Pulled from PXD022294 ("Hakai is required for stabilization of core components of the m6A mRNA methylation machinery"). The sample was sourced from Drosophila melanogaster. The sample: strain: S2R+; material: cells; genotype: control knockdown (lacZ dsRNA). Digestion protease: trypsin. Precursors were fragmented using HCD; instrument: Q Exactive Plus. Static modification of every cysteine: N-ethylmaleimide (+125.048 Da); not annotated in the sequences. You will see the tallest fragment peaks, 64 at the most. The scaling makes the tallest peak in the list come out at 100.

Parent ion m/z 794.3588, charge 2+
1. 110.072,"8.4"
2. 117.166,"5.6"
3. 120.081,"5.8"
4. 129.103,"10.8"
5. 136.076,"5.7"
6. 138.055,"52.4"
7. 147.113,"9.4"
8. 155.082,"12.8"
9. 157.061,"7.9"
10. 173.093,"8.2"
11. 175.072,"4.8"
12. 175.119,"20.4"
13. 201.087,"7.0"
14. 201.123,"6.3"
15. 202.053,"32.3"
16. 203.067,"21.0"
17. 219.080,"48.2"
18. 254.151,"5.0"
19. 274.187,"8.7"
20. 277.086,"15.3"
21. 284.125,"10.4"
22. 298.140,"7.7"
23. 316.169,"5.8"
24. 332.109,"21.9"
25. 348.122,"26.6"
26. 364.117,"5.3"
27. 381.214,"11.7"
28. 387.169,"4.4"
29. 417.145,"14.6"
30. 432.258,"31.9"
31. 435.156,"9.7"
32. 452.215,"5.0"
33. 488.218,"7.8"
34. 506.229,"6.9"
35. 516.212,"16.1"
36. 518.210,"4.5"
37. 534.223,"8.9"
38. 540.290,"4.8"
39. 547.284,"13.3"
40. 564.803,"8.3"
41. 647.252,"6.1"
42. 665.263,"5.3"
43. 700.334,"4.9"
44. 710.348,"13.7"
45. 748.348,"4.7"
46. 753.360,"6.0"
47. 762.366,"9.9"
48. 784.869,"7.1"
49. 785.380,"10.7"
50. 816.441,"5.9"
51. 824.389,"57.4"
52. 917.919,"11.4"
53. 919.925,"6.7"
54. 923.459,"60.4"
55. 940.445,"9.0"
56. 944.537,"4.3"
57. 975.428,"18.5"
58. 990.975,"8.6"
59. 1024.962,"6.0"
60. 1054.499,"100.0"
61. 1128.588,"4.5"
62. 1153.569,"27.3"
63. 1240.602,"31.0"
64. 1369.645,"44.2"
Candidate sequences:
  AM[Oxidation]ESVMVNYDGTVR: 99%
Elemental formula: C65H106N18O24S2
Bonds covered: 11 of 13
Ions assigned:
175.12  y1+
274.19  y2+
432.26  y4+
547.28  y5+
710.35  y6+
824.39  y7+
923.46  y8+
1054.50  y9+
1153.57  y10+
1240.60  y11+
1369.65  y12+
219.08  b2+
348.12  b3+
435.16  b4+
534.22  b5+
665.26  b6+
155.08  b2-CH4SO+
284.13  b3-CH4SO+
417.15  b4-H2O+
516.21  b5-H2O+
647.25  b6-H2O+
700.33  b7-CH4SO+
506.23  a5+
762.37  parent-CH4SO++
201.12  int TV
277.09  int M[Oxidation]E
364.12  int M[Oxidation]ES
136.08  imm(Y)